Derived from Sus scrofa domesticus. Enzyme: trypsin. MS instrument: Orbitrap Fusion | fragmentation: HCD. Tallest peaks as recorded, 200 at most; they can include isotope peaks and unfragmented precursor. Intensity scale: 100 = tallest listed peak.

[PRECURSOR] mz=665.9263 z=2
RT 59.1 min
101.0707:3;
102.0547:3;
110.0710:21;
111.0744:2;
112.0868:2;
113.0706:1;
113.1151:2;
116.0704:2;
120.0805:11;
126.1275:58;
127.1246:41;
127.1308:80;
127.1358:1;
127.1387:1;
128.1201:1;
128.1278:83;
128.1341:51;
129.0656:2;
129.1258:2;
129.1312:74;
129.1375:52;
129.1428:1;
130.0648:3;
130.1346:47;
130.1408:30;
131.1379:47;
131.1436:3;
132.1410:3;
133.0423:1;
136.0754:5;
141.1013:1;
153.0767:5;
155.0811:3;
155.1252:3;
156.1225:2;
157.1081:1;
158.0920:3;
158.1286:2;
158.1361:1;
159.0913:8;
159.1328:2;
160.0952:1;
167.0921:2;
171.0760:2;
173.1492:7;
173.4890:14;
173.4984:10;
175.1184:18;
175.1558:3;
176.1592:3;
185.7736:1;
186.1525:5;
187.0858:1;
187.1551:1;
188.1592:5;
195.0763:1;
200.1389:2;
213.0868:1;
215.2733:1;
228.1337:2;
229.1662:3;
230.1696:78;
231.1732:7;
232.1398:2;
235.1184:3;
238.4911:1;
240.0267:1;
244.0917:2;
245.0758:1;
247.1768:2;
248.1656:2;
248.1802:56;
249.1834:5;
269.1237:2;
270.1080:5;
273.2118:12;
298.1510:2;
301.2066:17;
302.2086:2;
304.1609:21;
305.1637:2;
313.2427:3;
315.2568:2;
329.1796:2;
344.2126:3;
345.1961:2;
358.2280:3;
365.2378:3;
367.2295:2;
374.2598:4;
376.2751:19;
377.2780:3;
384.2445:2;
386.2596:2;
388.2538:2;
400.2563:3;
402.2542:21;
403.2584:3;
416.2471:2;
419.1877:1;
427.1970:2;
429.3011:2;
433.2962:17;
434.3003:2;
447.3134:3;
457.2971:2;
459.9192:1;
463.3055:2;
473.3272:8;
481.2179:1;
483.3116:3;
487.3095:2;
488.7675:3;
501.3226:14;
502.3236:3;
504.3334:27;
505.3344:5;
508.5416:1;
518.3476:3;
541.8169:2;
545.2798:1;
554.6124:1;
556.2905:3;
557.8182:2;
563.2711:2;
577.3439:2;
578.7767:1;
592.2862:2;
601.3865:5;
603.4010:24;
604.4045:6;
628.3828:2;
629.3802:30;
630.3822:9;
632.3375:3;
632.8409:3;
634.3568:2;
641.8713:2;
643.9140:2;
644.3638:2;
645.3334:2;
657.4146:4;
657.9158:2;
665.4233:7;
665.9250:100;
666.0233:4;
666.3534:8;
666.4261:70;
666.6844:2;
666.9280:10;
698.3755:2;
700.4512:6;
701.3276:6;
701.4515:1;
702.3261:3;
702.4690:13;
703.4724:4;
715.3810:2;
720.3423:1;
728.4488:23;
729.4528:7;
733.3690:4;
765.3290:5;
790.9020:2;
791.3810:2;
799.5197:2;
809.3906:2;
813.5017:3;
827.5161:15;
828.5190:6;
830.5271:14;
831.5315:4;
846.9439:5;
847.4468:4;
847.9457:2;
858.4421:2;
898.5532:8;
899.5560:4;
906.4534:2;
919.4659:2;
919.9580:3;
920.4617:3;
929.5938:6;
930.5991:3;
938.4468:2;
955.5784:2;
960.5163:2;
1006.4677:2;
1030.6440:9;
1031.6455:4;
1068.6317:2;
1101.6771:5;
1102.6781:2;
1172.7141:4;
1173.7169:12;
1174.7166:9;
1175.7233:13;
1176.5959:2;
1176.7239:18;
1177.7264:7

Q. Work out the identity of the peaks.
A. y1 at 376.2751 | y2 at 433.2962 | y3 at 504.3334 | y4 at 603.4010 | y5 at 702.4690 | y6 at 830.5271 | y7 at 929.5938 | y8 at 1030.6440 | b1 at 301.2066 | b2 at 402.2542 | b3 at 501.3226 | b4 at 629.3802 | b5 at 728.4488 | b6 at 827.5161 | b7 at 898.5532 | b8 at 955.5784 | y3-NH3 at 487.3095 | y6-NH3 at 813.5017 | b2-H2O at 384.2445 | b3-H2O at 483.3116 | a1 at 273.2118 | a2 at 374.2598 | a3 at 473.3272 | a4 at 601.3865 | a5 at 700.4512 | a6 at 799.5197 | p-NH3++ at 657.4146 | p++ at 665.9250 | internal-VAG at 228.1337 | internal-TVQ at 329.1796 | imm Q at 101.0707 | intact tag at 230.1696 | tag reporter at 126.1275 | tag reporter at 127.1246 | tag reporter at 127.1308 | tag reporter at 127.1358 | tag reporter at 127.1387 | tag reporter at 128.1278 | tag reporter at 128.1341 | tag reporter at 129.1258 | tag reporter at 129.1312 | tag reporter at 129.1375 | tag reporter at 129.1428 | tag reporter at 130.1346 | tag reporter at 130.1408 | tag reporter at 131.1379 | tag reporter at 131.1436 | tag reporter isotope at 132.1410 | intact tag isotope at 231.1732 | b1 isotope at 302.2086 | y1 isotope at 377.2780 | b2 isotope at 403.2584 | y2 isotope at 434.3003 | b3 isotope at 502.3236 | y3 isotope at 505.3344 | y4 isotope at 604.4045 | b4 isotope at 630.3822 | p-NH3++ isotope at 657.9158 | p++ isotope at 666.4261 | p++ 2nd isotope at 666.9280 | a5 isotope at 701.4515 | y5 isotope at 703.4724 | b5 isotope at 729.4528 | b6 isotope at 828.5190 | y6 isotope at 831.5315 | b7 isotope at 899.5560 | y7 isotope at 930.5991 | y8 isotope at 1031.6455

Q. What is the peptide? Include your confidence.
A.
- [+229.1629]-ATVQVVAGK[+229.1629] [99%]